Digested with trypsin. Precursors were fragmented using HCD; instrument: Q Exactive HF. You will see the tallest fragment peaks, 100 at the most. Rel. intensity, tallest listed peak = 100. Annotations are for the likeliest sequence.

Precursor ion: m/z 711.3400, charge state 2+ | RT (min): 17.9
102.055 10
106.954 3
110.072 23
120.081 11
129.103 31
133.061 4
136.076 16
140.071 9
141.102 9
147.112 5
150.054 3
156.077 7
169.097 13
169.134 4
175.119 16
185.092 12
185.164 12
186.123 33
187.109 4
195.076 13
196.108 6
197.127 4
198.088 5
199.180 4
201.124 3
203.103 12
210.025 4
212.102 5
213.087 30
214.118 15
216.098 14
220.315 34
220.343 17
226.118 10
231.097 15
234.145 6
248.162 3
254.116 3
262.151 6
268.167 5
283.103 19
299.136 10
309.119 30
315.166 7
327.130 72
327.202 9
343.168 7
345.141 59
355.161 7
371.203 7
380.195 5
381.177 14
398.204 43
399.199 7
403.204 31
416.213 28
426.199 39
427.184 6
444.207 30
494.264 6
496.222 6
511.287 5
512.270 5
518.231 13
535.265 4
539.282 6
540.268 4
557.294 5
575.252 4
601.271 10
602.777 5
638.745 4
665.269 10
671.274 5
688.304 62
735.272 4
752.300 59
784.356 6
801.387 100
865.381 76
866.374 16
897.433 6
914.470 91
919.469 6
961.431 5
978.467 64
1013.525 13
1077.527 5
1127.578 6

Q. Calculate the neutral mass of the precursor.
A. Neutral mass = 2 × (m/z − 1.00728) = 1420.665 Da.

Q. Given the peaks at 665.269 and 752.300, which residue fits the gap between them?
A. The peaks are 87.031 apart, matching serine (S) with residue mass 87.032.

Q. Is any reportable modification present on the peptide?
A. Yes. To report: oxidation on M8.

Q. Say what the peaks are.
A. y1 175.12, y3 403.20, y4 518.23, y5 665.27, y6 752.30, y7 865.38, y8 978.47, y9 1077.53, b2 231.10, b3 345.14, b4 444.21, b5 557.29, y5-64 601.27, y6-64 688.30, y6-17 735.27, y7-64 801.39, y8-64 914.47, y8-17 961.43, y10-64 1127.58, b2-18 213.09, b3-18 327.13, b4-18 426.20, b4-17 427.18, b5-17 540.27, a1 102.06, a2 203.10, a4 416.21, int TNV 315.17, int NVI 327.20

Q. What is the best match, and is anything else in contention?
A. {"ETNVILSM(+15.99)DNNR": "99%"}

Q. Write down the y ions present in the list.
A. y1, y3, y4, y5, y6, y7, y8 and y9.